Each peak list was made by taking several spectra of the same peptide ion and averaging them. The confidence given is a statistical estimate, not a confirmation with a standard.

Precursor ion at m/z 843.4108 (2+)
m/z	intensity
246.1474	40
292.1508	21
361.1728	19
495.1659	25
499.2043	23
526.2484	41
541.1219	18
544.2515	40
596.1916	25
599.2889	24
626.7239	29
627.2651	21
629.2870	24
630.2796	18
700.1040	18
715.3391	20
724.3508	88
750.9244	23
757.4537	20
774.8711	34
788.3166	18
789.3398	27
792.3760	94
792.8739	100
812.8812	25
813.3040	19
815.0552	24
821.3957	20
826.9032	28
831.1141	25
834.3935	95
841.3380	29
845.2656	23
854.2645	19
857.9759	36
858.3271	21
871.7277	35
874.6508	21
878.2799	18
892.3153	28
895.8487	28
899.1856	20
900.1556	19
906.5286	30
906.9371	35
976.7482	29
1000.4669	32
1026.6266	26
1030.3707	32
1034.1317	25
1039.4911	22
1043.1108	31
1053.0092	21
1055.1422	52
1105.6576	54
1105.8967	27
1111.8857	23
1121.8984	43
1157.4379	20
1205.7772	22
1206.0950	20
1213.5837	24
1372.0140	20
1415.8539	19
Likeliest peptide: HTPHAAAAPVDQWER, 0.90
Molecular formula: C74H108N24O22; Theoretical neutral mass: 1684.8070 Da; Backbone bonds with an ion: 5 of 14
Assignments:
526.2484,b(5)-H2O
544.2515,b(5)
715.3391,y(13)-H2O²⁺
724.3508,y(13)²⁺
774.8711,y(14)²⁺
834.3935,precursor-H2O²⁺
1000.4669,y(8)
1213.5837,y(11)

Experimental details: This one is from Zea mays. Fragmented by CID.